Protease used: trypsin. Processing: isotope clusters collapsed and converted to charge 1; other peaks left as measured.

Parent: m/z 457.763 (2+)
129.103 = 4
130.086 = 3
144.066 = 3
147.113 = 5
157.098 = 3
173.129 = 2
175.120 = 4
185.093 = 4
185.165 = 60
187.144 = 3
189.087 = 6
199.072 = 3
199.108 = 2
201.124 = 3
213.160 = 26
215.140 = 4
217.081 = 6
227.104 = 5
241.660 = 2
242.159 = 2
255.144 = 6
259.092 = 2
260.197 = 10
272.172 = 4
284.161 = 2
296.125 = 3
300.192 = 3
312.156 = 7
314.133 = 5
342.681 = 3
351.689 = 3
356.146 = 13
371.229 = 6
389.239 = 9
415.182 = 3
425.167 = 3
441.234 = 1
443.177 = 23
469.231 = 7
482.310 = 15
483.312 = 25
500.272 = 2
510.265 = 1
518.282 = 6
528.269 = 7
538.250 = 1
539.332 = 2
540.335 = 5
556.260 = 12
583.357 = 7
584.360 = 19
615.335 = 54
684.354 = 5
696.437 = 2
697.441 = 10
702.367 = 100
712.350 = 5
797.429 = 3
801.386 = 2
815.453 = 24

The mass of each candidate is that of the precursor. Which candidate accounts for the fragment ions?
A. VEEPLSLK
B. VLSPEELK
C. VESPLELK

B, i.e. VLSPEELK.

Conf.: confident, 99%
Fragment assignments: y1-H2O 129.103, y1-NH3 130.086, y1 147.113, int SP-CO 157.098, int LS-CO 173.129, int SP 185.093, a2 185.165, int PE-CO 199.108, int LS 201.124, b2 213.160, int PE 227.104, int EE 259.092, y2 260.197, int SPE-H2O 296.125, b3 300.192, int SPE 314.133, y6-H2O^2 342.681, y6^2 351.689, int PEE 356.146, y3-H2O 371.229, y3 389.239, int SPEE 443.177, int PEEL 469.231, y4-H2O 500.272, y4 518.282, y5 615.335, y6-H2O 684.354, y6 702.367, y7 815.453